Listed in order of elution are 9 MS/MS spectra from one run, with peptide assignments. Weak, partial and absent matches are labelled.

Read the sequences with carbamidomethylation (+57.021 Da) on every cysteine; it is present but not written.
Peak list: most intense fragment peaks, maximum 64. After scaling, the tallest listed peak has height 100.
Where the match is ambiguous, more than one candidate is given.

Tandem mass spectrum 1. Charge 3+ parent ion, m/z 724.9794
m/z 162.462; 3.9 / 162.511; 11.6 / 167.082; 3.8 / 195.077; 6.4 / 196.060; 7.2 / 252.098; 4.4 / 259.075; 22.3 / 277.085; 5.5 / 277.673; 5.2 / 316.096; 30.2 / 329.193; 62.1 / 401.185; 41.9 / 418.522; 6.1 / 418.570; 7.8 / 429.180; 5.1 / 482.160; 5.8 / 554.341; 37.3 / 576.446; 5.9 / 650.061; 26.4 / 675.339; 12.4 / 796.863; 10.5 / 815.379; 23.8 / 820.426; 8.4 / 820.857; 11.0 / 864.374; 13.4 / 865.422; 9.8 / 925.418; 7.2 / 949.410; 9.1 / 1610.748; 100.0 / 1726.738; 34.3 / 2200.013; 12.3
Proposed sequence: EM[Oxidation]GISSANTDNTQSS[Phospho]PKPGR, very low, 30%; else EM[Oxidation]GISSANTDNTQS[Phospho]SPKPGR, very low, 10%; else EM[Oxidation]GISS[Phospho]ANTDNTQSSPKPGR, very low, 5%; else EM[Oxidation]GISSANTDNT[Phospho]QSSPKPGR, very low, 5%; else another sequence or form, low, 50%
Identified fragments for the first candidate:
m/z 259.075: b_2-H2O
m/z 277.085: b_2
m/z 277.673: y_5^2
m/z 316.096: b_3-H2O
m/z 329.193: y_3
m/z 429.180: b_4-H2O
m/z 554.341: y_5
m/z 1726.738: y_16

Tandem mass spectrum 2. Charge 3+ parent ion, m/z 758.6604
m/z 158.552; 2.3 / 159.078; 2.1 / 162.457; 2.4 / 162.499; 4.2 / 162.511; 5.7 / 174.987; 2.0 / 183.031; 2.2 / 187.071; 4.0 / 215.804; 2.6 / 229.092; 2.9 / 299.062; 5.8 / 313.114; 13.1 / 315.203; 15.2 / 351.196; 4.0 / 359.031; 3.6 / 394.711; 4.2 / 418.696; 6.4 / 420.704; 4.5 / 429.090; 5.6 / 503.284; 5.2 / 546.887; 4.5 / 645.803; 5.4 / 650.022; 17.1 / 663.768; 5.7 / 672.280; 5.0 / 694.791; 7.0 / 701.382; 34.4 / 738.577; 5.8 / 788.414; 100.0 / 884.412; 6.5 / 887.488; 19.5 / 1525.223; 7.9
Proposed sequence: GEGS[Phospho]PTKGS[Phospho]PTNNVSPTSTPAK, moderate, 70%; else GEGS[Phospho]PTKGSPT[Phospho]NNVSPTSTPAK, very low, 10%; else another sequence or form, very low, 20%
Identified fragments for the first candidate:
m/z 159.078: a_2
m/z 187.071: b_2
m/z 229.092: NN internal
m/z 313.114: b_4-H3PO4
m/z 315.203: y_3
m/z 351.196: y_7^2
m/z 394.711: y_8^2
m/z 503.284: y_5
m/z 694.791: b_14-H3PO4^2
m/z 701.382: y_7
m/z 788.414: y_8
m/z 887.488: y_9

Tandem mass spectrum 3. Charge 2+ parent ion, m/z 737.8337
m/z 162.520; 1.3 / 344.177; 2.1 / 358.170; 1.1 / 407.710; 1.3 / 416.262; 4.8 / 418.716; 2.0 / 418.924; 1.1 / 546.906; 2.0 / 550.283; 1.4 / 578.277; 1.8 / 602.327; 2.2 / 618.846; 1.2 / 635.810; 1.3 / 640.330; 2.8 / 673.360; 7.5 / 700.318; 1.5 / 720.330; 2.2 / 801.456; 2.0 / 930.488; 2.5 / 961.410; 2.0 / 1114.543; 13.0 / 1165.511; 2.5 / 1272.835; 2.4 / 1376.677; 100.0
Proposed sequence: YVS[Phospho]DEKAADLAGR, very high, 99%
PTMs: phosphorylation on S3; Precursor error: +1.9 ppm; Share of listed intensity explained: 21%
Identified fragments:
m/z 416.262: y_4
m/z 602.327: y_6
m/z 673.360: y_7
m/z 801.456: y_8
m/z 930.488: y_9
m/z 961.410: b_9-H3PO4
m/z 1114.543: y_11-H3PO4

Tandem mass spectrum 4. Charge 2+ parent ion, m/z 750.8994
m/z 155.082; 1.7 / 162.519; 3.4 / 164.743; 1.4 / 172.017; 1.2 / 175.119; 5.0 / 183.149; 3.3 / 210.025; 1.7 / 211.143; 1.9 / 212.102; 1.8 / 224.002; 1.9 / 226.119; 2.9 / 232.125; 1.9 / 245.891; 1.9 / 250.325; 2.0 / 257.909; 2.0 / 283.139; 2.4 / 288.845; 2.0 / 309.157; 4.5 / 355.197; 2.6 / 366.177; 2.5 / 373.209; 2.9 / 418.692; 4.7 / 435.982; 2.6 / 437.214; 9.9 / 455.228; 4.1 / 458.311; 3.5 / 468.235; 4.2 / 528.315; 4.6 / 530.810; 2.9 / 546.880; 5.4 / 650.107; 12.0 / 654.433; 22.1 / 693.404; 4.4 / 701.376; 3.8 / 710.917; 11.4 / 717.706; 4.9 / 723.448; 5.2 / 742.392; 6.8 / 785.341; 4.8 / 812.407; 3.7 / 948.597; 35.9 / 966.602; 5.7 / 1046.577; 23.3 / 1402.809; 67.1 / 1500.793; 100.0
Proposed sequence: GPQTAPKS[Phospho]PVGLLR, very high, 99%
PTMs: phosphorylation on S8; Precursor error: -1.3 ppm; Share of listed intensity explained: 55%; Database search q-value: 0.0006; Protein match: Tryptophan 5-hydroxylase 2 (tph2, A0A6P6RDA2)
Identified fragments:
m/z 155.082: b_2
m/z 175.119: y_1
m/z 283.139: b_3
m/z 366.177: b_4-H2O
m/z 437.214: b_5-H2O
m/z 455.228: b_5
m/z 458.311: y_4
m/z 654.433: y_6
m/z 723.448: y_7-H3PO4
m/z 742.392: p-NH3^2
m/z 948.597: y_9-H3PO4
m/z 1046.577: y_9
m/z 1500.793: p

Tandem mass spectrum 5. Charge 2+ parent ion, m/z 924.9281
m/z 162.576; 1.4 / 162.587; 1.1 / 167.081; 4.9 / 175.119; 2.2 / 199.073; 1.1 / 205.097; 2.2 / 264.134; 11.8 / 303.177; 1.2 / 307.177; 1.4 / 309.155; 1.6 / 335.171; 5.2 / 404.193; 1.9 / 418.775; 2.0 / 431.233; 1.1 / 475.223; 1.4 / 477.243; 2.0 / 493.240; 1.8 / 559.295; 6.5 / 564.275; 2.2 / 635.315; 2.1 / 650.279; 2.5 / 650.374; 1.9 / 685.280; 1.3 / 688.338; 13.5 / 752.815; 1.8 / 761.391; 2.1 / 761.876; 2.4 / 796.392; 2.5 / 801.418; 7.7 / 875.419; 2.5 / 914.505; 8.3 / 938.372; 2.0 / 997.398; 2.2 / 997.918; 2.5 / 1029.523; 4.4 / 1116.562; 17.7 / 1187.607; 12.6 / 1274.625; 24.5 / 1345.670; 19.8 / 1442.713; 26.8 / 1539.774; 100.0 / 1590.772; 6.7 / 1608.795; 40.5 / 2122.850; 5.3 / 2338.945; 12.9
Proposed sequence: AAS[Phospho]PPASASDLIEQQQR, very high, 99%
PTMs: phosphorylation on S3; Precursor error: +0.1 ppm; Share of listed intensity explained: 79%; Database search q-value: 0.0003
Identified fragments:
m/z 175.119: y_1
m/z 303.177: y_2
m/z 309.155: b_4-H3PO4
m/z 431.233: y_3
m/z 477.243: b_6-H3PO4
m/z 559.295: y_4
m/z 564.275: b_7-H3PO4
m/z 635.315: b_8-H3PO4
m/z 688.338: y_5
m/z 761.391: y_14-H2O^2
m/z 761.876: y_14-NH3^2
m/z 801.418: y_6
m/z 914.505: y_7
m/z 1029.523: y_8
m/z 1116.562: y_9
m/z 1187.607: y_10
m/z 1274.625: y_11
m/z 1345.670: y_12
m/z 1442.713: y_13
m/z 1539.774: y_14
m/z 1608.795: y_15-H3PO4

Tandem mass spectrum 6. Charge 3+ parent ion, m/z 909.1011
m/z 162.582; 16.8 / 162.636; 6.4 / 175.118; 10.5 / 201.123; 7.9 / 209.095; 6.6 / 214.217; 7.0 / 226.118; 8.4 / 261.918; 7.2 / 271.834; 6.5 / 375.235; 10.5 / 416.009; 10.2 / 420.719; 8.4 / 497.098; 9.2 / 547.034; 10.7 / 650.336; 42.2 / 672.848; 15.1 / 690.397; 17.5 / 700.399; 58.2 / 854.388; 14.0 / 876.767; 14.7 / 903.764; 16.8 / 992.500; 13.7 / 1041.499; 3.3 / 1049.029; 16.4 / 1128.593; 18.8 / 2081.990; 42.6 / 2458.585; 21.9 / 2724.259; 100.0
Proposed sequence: DKESAISLCDFDLRPPT[Phospho]PIDLSR, moderate, 80%; else DKESAIS[Phospho]LCDFDLRPPTPIDLSR, very low, 10%
Protein match: Proline-rich transmembrane protein 3-like (LOC113107848, A0A6P6PYF3)
Identified fragments for the first candidate:
m/z 175.118: y_1
m/z 226.118: b_2-H2O
m/z 375.235: y_3
m/z 672.848: y_11^2
m/z 700.399: y_6
m/z 992.500: y_17-H3PO4^2
m/z 1041.499: y_17^2
m/z 1049.029: y_18-H3PO4^2
m/z 2081.990: y_17

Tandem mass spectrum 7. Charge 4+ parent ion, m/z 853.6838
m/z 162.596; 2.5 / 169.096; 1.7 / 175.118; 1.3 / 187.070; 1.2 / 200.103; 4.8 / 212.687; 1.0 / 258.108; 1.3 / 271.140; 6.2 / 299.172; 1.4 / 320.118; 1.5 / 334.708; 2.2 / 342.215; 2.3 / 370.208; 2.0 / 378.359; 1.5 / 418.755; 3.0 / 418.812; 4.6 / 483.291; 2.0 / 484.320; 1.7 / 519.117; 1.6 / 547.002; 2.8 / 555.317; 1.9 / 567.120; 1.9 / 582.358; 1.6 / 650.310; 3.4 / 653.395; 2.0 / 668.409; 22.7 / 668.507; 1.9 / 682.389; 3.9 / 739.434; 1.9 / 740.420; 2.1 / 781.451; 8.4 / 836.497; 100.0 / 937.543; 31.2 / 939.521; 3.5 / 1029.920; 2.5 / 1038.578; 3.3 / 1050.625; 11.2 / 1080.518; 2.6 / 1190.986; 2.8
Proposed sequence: AQAVLQAVSAVQEGGS[Phospho]PSSAAGESVLTPAPSPVLR, low, 55%; else AQAVLQAVSAVQEGGSPSSAAGES[Phospho]VLTPAPSPVLR, very low, 10%; else AQAVLQAVSAVQEGGSPS[Phospho]SAAGESVLTPAPSPVLR, very low, 10%; else AQAVLQAVSAVQEGGSPSS[Phospho]AAGESVLTPAPSPVLR, very low, 10%
Identified fragments for the first candidate:
m/z 169.096: PA internal
m/z 175.118: y_1
m/z 187.070: EG internal
m/z 200.103: b_2
m/z 258.108: QE internal
m/z 271.140: b_3
m/z 299.172: QAV internal
m/z 334.708: y_6^2
m/z 342.215: a_4
m/z 370.208: b_4
m/z 418.755: y_8^2
m/z 483.291: b_5
m/z 484.320: y_4
m/z 668.409: y_6
m/z 682.389: b_7
m/z 739.434: y_7
m/z 781.451: b_8
m/z 836.497: y_8
m/z 937.543: y_9
m/z 939.521: b_10
m/z 1038.578: b_11
m/z 1050.625: y_10

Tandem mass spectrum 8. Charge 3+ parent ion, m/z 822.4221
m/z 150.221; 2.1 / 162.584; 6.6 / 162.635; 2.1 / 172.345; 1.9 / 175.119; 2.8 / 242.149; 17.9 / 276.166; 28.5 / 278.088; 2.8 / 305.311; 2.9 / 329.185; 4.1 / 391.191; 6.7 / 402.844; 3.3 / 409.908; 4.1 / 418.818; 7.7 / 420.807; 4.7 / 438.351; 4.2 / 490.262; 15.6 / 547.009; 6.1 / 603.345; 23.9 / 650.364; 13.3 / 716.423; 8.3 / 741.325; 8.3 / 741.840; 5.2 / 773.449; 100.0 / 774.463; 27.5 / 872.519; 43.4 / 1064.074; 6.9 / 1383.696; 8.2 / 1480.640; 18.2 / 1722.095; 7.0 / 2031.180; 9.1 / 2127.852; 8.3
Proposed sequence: LQSALLKAES[Phospho]DEDLVGLLVDTR, high, 90%; else LQS[Phospho]ALLKAESDEDLVGLLVDTR, very low, 10%
PTMs: phosphorylation on S10; Precursor error: -0.7 ppm; Share of listed intensity explained: 65%; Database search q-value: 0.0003; Protein match: LOW QUALITY PROTEIN: cation-independent mannose-6-phosphate receptor-like (LOC113120488, A0A6P6RKU7)
Identified fragments for the first candidate:
m/z 175.119: y_1
m/z 242.149: b_2
m/z 276.166: y_2
m/z 329.185: b_3
m/z 391.191: y_3
m/z 490.262: y_4
m/z 603.345: y_5
m/z 716.423: y_6
m/z 773.449: y_7
m/z 872.519: y_8
m/z 1480.640: b_13

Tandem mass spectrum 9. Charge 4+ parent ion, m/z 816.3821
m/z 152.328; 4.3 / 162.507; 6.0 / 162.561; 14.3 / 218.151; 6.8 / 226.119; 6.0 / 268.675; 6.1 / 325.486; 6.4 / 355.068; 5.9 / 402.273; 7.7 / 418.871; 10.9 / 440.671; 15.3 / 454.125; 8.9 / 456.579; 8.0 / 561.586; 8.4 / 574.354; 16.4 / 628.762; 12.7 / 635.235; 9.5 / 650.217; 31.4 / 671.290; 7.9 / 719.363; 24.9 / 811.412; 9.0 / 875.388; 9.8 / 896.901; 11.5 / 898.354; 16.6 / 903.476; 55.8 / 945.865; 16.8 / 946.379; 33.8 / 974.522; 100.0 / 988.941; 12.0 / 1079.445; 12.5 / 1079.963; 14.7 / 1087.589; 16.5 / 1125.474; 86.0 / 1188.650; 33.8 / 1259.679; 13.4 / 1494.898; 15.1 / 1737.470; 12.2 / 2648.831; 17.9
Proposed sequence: HSHMSSSGSINMLES[Phospho]PQLATLADDVTAALAK, high, 90%
PTMs: phosphorylation on S15; Precursor error: -1.7 ppm; Share of listed intensity explained: 64%; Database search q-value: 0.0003
Identified fragments:
m/z 218.151: y_2
m/z 226.119: PQ internal
m/z 402.273: y_4
m/z 440.671: b_9-H2O^2
m/z 574.354: y_6
m/z 628.762: b_12^2
m/z 896.901: b_17-H3PO4^2
m/z 898.354: b_9
m/z 903.476: y_9
m/z 945.865: b_17^2
m/z 974.522: y_10
m/z 988.941: b_19-H3PO4^2
m/z 1079.445: b_20-H2O^2
m/z 1079.963: b_20-NH3^2
m/z 1087.589: y_11
m/z 1125.474: b_11
m/z 1188.650: y_12
m/z 1259.679: y_13

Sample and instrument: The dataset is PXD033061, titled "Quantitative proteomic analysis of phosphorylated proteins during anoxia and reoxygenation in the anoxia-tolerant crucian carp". The analysed material came from Carassius carassius. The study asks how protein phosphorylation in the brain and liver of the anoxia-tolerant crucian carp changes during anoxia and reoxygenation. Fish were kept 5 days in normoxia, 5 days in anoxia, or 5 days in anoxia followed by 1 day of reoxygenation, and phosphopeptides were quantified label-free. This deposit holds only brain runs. Conditions of this sample: material: brain; extract: phosphopeptides (TiO2 enrichment). enzyme=trypsin. Spectra from Q Exactive.